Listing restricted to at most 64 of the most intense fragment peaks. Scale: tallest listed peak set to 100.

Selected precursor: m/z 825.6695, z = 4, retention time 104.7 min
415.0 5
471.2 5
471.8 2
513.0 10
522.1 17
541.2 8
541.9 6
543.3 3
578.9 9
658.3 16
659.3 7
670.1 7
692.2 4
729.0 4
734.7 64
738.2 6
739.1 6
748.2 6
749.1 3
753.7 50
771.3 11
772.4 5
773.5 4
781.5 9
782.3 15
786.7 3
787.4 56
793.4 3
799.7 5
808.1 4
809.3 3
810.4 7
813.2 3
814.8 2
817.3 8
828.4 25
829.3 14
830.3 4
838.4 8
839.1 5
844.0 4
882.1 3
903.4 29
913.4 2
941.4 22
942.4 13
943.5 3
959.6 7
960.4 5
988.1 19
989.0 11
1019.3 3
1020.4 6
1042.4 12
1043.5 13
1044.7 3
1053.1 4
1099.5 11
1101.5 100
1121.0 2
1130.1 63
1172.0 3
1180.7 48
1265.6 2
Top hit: (+229.16)-EALDLGITGPEGIEISHPEELEAEATH(+57.02)R
Match probability: 60%
Neutral mass: 3298.649 Da
Annotated peaks:
1101.5  y19 2+
734.7  y19 3+
787.4  y21 3+
753.7  y20 3+
903.4  y15 2+
828.4  b6
941.4  b7
988.1  y17 2+
658.3  b4
829.3  b6 13C
1043.5  y18-H2O 2+
942.4  b7 13C
1042.4  b8
1099.5  b9
771.3  b5
838.4  y14 2+
541.2  y4
659.3  b4 13C
959.6  y16 2+
670.1  y5
810.4  b6-H2O
738.2  y12 2+
772.4  b5 13C
543.3  b3

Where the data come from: Origin (species): Mus musculus. The proteins were cleaved with trypsin. Acquired with CID fragmentation. Fragment masses are of low resolution, good to about 0.5 m/z.